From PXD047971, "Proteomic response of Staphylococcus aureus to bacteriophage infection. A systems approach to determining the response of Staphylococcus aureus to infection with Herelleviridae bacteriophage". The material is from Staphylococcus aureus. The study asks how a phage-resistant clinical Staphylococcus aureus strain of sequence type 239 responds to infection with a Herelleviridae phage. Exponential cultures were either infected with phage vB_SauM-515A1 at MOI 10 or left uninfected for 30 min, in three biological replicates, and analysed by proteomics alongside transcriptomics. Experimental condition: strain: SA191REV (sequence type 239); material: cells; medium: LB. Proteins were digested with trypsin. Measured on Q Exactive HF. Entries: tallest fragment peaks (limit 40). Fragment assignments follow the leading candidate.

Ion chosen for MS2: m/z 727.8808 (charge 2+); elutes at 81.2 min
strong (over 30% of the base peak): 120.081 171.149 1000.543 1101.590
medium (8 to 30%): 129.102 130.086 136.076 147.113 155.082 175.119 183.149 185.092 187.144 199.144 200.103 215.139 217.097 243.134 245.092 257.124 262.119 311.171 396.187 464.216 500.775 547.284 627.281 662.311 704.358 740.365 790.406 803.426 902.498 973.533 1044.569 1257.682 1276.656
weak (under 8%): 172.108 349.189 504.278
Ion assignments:
y1	147.113
y3	349.189
y4	464.216
y5	627.281
y6	740.365
b2	199.144
y1-H2O	129.102
y1-NH3	130.086
b9-H2O	973.533
a2	171.149
Imm-Y	136.076
Suggested sequence: VVTTNSILYDMAK
How sure: near certain
Modifications: none; Error: -1.1 ppm; Bond coverage: 6 of 12; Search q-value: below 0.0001